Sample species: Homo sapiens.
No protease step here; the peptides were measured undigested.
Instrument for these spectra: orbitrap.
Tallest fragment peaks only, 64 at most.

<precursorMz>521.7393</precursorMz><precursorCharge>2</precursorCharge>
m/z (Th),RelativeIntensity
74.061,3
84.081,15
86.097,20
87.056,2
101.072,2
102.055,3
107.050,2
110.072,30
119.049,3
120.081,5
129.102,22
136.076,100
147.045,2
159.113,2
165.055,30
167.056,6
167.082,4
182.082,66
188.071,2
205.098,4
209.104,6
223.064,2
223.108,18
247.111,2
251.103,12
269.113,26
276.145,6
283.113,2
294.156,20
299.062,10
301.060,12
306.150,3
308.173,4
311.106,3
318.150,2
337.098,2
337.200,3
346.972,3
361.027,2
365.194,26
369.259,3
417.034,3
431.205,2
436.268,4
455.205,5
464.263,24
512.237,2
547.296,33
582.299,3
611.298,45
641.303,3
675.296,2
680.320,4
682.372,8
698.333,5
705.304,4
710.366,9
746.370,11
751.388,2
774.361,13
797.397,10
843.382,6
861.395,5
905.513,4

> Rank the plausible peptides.
GVHAVM[Oxidation]YSY
Confidence in the match: very high

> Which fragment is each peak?
182.082 y1, 269.113 y2, 294.156 b3, 365.194 b4, 464.263 b5, 611.298 b6, 306.150 b6++, 774.361 b7, 861.395 b8, 431.205 b8++, 251.103 y2-H2O, 276.145 b3-H2O, 547.296 b6-CH4SO, 710.366 b7-CH4SO, 797.397 b8-CH4SO, 843.382 b8-H2O, 129.102 a2, 337.200 a4, 436.268 a5, 746.370 a7, 209.104 internal HA, 247.111 internal VM[Oxidation], 283.113 internal M[Oxidation]Y-CO, 308.173 internal VHA, 311.106 internal M[Oxidation]Y, 318.150 internal AVM[Oxidation], 455.205 internal HAVM[Oxidation], 110.072 immonium H, 136.076 immonium Y

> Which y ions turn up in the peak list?
y1 and y2.